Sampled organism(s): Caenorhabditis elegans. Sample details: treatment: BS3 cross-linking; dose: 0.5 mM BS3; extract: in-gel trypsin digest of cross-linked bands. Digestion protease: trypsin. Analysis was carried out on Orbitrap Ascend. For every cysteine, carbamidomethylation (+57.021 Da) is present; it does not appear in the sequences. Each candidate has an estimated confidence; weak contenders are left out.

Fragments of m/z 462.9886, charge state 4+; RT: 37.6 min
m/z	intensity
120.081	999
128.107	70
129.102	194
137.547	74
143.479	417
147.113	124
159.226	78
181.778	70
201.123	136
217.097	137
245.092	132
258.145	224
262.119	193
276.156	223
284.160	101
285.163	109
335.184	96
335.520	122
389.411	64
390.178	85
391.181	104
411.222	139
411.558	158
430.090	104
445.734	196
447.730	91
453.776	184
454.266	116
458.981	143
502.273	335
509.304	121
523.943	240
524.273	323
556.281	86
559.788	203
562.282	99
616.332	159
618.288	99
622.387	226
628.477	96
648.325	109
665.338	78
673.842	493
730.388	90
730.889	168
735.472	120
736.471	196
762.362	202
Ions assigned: imm F = 120.081, y1-H2O = 129.102, y1 = 147.113, b2-NH3 = 245.092, y2-H2O = 258.145, b2 = 262.119, y2 = 276.156, y8³⁺ = 335.184, b3 = 390.178, y3 = 391.181, y10³⁺ = 411.222, y10³⁺ M+1 = 411.558, y7²⁺ = 445.734, y8²⁺ = 502.273, y9²⁺ = 559.788, y10²⁺ = 616.332, b5 = 618.288, y5 = 648.325, y11-NH3²⁺ = 665.338, y11²⁺ = 673.842, y12²⁺ = 730.388, y6 = 762.362
Suggested sequence: FNQLDLDLKNKEDEK, 99%
Molecular formula: C80H129N21O29
Monoisotopic mass: 1847.9265 Da
Explained intensity: 56%
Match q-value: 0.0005
From protein: Mitotic chromosome and X-chromosome-associated protein mix-1 (mix-1, Q09591)
Taxon: Caenorhabditis elegans
Order taken from the database: F1-N2, K11-E12